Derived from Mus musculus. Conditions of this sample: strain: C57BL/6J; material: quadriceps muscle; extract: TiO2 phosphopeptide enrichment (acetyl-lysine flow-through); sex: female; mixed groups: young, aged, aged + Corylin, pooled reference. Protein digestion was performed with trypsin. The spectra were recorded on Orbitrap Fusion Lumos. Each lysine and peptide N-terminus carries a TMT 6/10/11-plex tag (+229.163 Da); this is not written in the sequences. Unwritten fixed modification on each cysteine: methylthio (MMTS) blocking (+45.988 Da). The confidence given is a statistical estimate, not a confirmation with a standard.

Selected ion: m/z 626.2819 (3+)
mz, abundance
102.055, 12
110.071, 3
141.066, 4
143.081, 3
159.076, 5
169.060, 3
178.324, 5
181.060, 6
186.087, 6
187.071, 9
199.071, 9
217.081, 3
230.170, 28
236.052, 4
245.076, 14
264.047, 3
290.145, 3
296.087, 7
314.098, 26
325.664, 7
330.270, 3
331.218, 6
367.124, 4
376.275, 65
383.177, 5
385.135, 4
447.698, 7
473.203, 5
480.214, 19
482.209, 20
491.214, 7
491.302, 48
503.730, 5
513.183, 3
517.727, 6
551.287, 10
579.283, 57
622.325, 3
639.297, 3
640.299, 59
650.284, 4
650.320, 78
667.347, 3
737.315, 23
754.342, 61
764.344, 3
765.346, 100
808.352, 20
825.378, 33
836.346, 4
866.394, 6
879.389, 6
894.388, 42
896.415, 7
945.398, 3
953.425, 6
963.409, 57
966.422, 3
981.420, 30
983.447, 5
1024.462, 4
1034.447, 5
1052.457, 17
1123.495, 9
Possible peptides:
#1 TCVADESAANCDK (confidence 99%)
Modified residues: only the fixed ones
Molecular formula: C68[13C]8H127N17[15N]2O27S4
Precursor error: -0.1 ppm
Intensity explained: 86%
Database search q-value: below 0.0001
Protein's organism: Mus musculus
Residues whose order the peaks leave open: none
Identified fragments: 765.346 [b5], 650.320 [b4], 376.275 [y1], 754.342 [y4], 640.299 [y3], 579.283 [b3], 963.409 [b7-H2O], 491.302 [y2], 894.388 [b6], 825.378 [y5], 981.420 [b7], 230.170 [intact tag], 737.315 [y4-NH3], 808.352 [y5-NH3], 480.214 [b2], 1052.457 [b8], 245.076 [int. DE], 102.055 [imm. E], 551.287 [a3], 1123.495 [b9], 187.071 [int. AD], 199.071 [int. ES-H2O], 896.415 [y6], 331.218 [b1], 186.087 [int. AN], 879.389 [y6-NH3], 866.394 [a6], 953.425 [a7], 1034.447 [b8-H2O], 159.076 [int. SA], 983.447 [y7], 1024.462 [a8], 141.066 [int. SA-H2O], 236.052 [int. NC-CO], 966.422 [y7-NH3], 622.325 [a4], 217.081 [int. ES], 264.047 [int. NC], 143.081 [int. AA]